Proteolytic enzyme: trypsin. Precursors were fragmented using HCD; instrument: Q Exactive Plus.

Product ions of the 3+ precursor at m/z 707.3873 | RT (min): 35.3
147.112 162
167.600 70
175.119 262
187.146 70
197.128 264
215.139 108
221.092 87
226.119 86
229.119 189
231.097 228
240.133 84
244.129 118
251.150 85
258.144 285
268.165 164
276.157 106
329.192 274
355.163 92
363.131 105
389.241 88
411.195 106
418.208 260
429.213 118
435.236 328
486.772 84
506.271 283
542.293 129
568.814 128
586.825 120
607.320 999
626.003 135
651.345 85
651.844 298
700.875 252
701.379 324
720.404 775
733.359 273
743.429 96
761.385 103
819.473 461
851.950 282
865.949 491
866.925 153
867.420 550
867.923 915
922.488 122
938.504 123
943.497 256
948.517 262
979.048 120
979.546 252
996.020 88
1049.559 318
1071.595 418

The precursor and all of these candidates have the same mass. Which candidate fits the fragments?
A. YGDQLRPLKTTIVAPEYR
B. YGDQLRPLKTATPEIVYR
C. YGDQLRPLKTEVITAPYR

Result: C, YGDQLRPLKTEVITAPYR. Matching the b and y ions to the spectrum gives 10 for A, 9 for B and 16 for C.

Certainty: almost certain
Interpreted peaks: [(175.119, "y1"), (187.146, "int IT-CO"), (197.128, "int IT-H2O"), (215.139, "int IT"), (221.092, "b2"), (229.119, "int EV"), (231.097, "int TE"), (418.208, "y3-NH3"), (435.236, "y3"), (506.271, "y4"), (586.825, "b10++"), (607.320, "y5"), (651.345, "b11++"), (700.875, "b12++"), (701.379, "precursor-H2O+++"), (720.404, "y6"), (733.359, "b6"), (819.473, "y7"), (943.497, "b8"), (948.517, "y8"), (979.048, "y17++"), (979.546, "y17++ isotope"), (1049.559, "y9"), (1071.595, "b9")]